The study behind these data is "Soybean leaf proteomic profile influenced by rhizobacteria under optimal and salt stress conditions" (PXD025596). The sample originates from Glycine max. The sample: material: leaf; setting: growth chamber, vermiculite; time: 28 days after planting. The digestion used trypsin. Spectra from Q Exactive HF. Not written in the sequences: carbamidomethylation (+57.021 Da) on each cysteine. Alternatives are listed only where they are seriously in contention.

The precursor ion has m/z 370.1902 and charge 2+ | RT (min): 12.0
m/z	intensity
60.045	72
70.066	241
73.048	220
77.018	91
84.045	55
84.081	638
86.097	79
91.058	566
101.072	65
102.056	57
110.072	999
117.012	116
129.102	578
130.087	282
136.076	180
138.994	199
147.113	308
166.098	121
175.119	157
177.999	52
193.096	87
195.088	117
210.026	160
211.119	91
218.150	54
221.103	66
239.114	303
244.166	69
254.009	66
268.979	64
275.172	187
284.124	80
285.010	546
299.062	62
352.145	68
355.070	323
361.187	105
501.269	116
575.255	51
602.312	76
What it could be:
- HTPEGAK: secure
Modifications: none
Formula: C31H50N10O11
Calculated mass: 738.3661 Da
Precursor error: -0.3 ppm
Neutral mass: 738.366 Da
Order not shown by the fragments: P3-E4
What each peak is:
110.072: H immonium
84.081: K-NH3 immonium
129.102: y1-H2O
147.113: y1
239.114: b2
130.087: y1-NH3
70.066: P immonium
275.172: y3
501.269: y5
361.187: prec-H2O++
211.119: a2
284.124: PEG internal
602.312: y6
221.103: b2-H2O
102.056: E immonium
84.045: E-H2O immonium
218.150: y2
575.255: b6-H2O